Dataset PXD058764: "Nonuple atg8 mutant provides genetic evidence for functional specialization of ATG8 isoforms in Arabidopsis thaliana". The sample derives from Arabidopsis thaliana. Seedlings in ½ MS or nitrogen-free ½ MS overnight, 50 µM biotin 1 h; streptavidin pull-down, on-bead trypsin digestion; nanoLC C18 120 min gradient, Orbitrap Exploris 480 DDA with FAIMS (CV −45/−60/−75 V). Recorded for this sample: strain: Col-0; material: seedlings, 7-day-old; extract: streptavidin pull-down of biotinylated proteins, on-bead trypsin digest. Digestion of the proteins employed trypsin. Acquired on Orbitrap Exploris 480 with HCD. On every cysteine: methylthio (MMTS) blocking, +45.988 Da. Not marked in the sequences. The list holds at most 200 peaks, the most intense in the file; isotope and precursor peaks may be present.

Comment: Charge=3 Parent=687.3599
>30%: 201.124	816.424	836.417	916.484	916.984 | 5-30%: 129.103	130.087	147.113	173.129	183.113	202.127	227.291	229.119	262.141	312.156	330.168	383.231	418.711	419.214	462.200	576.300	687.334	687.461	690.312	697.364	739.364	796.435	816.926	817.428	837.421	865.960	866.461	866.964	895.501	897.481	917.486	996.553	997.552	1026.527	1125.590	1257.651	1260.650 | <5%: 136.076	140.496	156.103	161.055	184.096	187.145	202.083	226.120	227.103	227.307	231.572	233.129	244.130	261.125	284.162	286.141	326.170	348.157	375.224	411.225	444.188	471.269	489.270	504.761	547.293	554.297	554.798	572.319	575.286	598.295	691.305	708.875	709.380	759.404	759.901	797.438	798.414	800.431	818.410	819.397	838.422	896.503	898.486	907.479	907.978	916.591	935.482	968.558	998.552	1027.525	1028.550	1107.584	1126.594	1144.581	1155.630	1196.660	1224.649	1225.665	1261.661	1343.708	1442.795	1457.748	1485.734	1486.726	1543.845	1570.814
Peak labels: 129.103 [y1-H2O] | 130.087 [y1-NH3] | 136.076 [Y immonium] | 147.113 [y1] | 201.124 [a2] | 202.083 [int. SN] | 202.127 [a2 isotope] | 227.103 [int. PE] | 229.119 [b2] | 233.129 [int. PY-CO] | 244.130 [y2-H2O] | 261.125 [int. PY] | 262.141 [y2] | 312.156 [b3-H2O] | 326.170 [int. PEV] | 330.168 [b3] | 348.157 [int. PYS] | 375.224 [y3] | 411.225 [b4-H2O] | 418.711 [y7²⁺] | 419.214 [y7²⁺ isotope] | 462.200 [int. PYSN] | 471.269 [int. VNTR] | 489.270 [y4] | 504.761 [b9-H2O²⁺] | 554.297 [b10-H2O²⁺] | 554.798 [b10-H2O²⁺ isotope] | 575.286 [int. PYSNI] | 576.300 [y5] | 690.312 [int. PYSNID] | 708.875 [y12²⁺] | 709.380 [y12²⁺ isotope] | 739.364 [y6] | 759.404 [y13²⁺] | 759.901 [y13²⁺ isotope] | 800.431 [b7] | 816.424 [y14²⁺] | 816.926 [y14²⁺ isotope] | 817.428 [y14²⁺ 2nd isotope] | 818.410 [y7-H2O] | 819.397 [y7-NH3] | 836.417 [y7] | 837.421 [y7 isotope] | 838.422 [y7 2nd isotope] | 865.960 [y15²⁺] | 866.461 [y15²⁺ isotope] | 866.964 [y15²⁺ 2nd isotope] | 897.481 [b8] | 898.486 [b8 isotope] | 907.479 [y16-H2O²⁺] | 907.978 [y16-NH3²⁺] | 916.484 [y16²⁺] | 916.984 [y16²⁺ isotope] | 917.486 [y16²⁺ 2nd isotope] | 935.482 [y8] | 1026.527 [b9] | 1027.525 [b9 isotope] | 1107.584 [b10-H2O] | 1125.590 [b10] | 1126.594 [b10 isotope] | 1260.650 [y11] | 1261.661 [y11 isotope]
Top hit: DLTVNTRPEVVPYSNIDK
Match probability: 99%
Other possibilities: none close
Modifications: none
Matched intensity: 76%
Cleavages seen: 16 of 17
Order not shown by the fragments: D1-L2